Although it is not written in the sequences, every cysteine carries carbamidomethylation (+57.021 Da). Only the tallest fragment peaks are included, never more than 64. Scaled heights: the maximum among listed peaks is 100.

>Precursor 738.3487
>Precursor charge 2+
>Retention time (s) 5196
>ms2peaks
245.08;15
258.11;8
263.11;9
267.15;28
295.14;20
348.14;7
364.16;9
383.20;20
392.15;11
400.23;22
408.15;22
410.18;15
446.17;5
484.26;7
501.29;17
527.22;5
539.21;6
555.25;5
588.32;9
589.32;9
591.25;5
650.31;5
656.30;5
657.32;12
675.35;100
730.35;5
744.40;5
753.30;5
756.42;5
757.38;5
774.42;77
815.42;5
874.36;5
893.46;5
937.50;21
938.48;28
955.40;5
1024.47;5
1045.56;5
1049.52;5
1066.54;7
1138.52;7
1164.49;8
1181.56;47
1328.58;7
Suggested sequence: FFDEYVSSTPQR - near certain, 99%
Mods: none
Chemical formula: C67H94N16O22
Calculated mass: 1474.6729 Da
Precursor error: +6.8 ppm
Explained intensity: 73%
Bond coverage: 8 of 11
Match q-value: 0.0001
Species: Xenopus laevis
Measured neutral mass: 1474.683 Da
Order not shown by the fragments: P10-R12
Marked peaks: 245.08: int(DE), 263.11: int(FD), 267.15: a(2), 295.14: b(2), 383.20: y(3)-NH3, 392.15: int(FDE), 400.23: y(3), 410.18: b(3), 484.26: y(4)-NH3, 501.29: y(4), 539.21: b(4), 588.32: y(5), 656.30: y(11)-NH3++, 657.32: y(6)-H2O, 675.35: y(6), 756.42: y(7)-H2O, 757.38: y(7)-NH3, 774.42: y(7), 937.50: y(8), 1049.52: y(9)-NH3, 1066.54: y(9), 1181.56: y(10)

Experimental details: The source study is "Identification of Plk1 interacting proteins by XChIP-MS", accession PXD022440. Source species: Xenopus laevis. Sample details: material: chromatin immunoprecipitate from sperm nuclei replicated in egg extract; extract: formaldehyde cross-linked chromatin immunoprecipitation, in-gel tryptic digest. The protein sample was treated with trypsin for digestion. Which instrument? TripleTOF 4600.